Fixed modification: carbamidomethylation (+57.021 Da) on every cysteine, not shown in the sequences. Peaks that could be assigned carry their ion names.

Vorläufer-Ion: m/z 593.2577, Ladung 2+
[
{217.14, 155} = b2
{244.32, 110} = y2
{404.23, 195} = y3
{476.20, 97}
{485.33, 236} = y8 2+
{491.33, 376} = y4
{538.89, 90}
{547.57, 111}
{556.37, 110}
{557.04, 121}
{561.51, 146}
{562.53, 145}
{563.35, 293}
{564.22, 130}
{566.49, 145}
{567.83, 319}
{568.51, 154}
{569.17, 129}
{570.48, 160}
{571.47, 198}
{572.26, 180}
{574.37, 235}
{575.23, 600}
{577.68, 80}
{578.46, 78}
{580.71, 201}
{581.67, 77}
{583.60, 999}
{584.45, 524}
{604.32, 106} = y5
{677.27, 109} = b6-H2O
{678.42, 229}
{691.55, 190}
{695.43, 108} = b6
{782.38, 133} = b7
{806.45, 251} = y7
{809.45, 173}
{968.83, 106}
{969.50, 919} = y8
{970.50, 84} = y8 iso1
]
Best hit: SEYDSISCPK (very high)
Cleavages seen: 6 of 9; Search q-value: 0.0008; Taxon: Saccharomyces cerevisiae; Observed mass: 1184.501 Da; Stretches of unproven order: S1-E2, D4-S5, P9-K10

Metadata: Organism of origin: Saccharomyces cerevisiae. Recorded for this sample: material: mother cells; treatment: alpha-factor synchronization; time: one cell cycle after G1 release; fraction: fraction 3. The proteins were cleaved with trypsin. Mass spectrometer used: LTQ Orbitrap. The fragment scans are low resolution (about ±0.5 m/z).